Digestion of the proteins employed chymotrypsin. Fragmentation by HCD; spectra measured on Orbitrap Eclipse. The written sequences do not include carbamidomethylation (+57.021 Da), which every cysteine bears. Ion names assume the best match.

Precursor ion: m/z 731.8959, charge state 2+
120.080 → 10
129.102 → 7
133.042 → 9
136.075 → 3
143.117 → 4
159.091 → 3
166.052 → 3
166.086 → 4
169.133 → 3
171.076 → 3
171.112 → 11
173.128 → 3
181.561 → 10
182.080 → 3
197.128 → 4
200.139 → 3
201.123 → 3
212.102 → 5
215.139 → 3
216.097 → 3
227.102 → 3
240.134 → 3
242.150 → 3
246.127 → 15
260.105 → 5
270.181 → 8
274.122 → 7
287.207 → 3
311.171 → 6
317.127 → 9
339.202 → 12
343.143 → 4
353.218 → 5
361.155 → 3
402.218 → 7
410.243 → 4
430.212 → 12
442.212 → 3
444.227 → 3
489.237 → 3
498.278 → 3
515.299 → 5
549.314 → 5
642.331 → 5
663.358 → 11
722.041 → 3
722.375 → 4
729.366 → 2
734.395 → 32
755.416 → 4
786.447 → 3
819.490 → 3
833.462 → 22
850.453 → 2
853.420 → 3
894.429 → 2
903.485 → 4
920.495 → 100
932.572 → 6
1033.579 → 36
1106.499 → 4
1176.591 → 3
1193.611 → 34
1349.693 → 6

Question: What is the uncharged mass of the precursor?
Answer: Neutral mass: 1461.777 Da; formula: (m/z − 1.00728) × 2.

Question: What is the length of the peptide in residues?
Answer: The peptide is 13 residues long.

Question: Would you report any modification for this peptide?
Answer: No, there is none to report.

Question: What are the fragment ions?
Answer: y1 +F (166.086), y4 +NRL (549.314), y5 +N (663.358), y6 +A (734.395), y7 +V (833.462), y8 +S (920.495), y9 +I (1033.579), y10 +C (1193.611), y12 +GV (1349.693), b2 +LG (171.112), b3 +V (270.181), b4 +C (430.212), y10-NH3 (1176.591), a2 (143.117), a4 (402.218), internal IS-CO (173.128), internal IS (201.123), internal CI-CO (246.127), internal VC (260.105), internal CI (274.122), internal GVC (317.127), internal CIS-H2O (343.143), internal CIS (361.155), internal NNRL (498.278), Imm-F (120.080), Imm-C(cam) (133.042)

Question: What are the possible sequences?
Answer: {"LGVCISVANNRLF": "85%", "IGVCISVANNRLF": "10%"}
Mass alone cannot separate the I and L versions.

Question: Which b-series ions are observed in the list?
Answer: b2, b3 and b4.

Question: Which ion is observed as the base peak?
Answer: The signal at m/z 920.495 corresponds to y8, namely the last 8 residues (SVANNRLF), charge 1+.